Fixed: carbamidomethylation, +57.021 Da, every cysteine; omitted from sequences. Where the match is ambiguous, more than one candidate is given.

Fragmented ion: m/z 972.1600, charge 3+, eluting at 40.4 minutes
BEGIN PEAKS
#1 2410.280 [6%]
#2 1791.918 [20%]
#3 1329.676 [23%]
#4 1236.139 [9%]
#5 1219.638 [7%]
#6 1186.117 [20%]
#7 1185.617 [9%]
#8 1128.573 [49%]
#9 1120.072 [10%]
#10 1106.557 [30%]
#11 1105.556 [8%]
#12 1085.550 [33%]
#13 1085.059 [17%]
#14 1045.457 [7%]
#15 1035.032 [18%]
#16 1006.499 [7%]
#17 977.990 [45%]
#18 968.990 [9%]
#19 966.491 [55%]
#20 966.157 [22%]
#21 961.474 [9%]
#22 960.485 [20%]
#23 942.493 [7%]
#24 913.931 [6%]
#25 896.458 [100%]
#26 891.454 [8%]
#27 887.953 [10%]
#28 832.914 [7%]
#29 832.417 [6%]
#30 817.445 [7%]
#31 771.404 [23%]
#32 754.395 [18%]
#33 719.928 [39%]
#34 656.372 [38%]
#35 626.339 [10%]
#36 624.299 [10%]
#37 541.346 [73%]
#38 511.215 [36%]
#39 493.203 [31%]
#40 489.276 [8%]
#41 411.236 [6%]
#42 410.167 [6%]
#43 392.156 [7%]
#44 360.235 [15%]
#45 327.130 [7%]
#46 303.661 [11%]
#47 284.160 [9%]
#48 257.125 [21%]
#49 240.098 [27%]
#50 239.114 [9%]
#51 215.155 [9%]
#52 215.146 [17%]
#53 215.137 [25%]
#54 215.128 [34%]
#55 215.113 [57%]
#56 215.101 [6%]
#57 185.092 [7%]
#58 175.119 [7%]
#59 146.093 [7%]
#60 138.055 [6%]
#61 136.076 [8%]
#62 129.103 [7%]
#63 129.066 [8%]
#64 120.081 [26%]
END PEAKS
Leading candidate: QQSTTLSTLYPSTSSLLTNHQHEGRK, 0.90
Formula: C123H200N38O44 | Calculated mass: 2913.4581 Da | Matched intensity: 45% | Bonds covered: 11 of 25 | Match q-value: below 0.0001 | Protein: Signal transducing adapter molecule 1 (STAM, Q92783) | Protein positions: 189-214 | Protein's organism: Homo sapiens | Measured neutral mass: 2913.458 Da | Order taken from the database: S3-L6, T8-L9, P11-L16, L17-N19, G24-K26
Labelled peaks: 129.10 y1-18 | 136.08 imm(Y) | 185.09 int(PS) | 215.14 int(TL) | 239.11 b2-18 | 240.10 b2-17 | 257.13 b2 | 327.13 b3-17 | 360.24 y3 | 489.28 y4 | 626.34 y5 | 754.40 y6 | 887.95 y16-17(2+) | 891.45 y7 | 896.46 y16(2+) | 942.49 b9-18 | 966.16 prec-18(3+) | 966.49 prec-17(3+) | 968.99 y17-18(2+) | 977.99 y17(2+) | 1085.06 y19(2+) | 1105.56 b10-18 | 1128.57 y20(2+) | 1219.64 y10 | 1329.68 y24(2+) | 1791.92 y16

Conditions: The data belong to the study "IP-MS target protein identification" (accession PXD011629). Antibody cross-linked to CNBr-activated Sepharose 4B, pull-down from membrane or nuclear extracts; target band excised from Coomassie-stained SDS-PAGE, in-gel digested; LC-MS/MS on Q Exactive or LTQ Orbitrap Velos. Recorded for this sample: material: SDS-PAGE gel band of immunoprecipitate; treatment: immunoprecipitation with monoclonal antibody; extract: antibody pull-down, in-gel digest. The peptides result from digestion with trypsin. The data were collected using HCD fragmentation.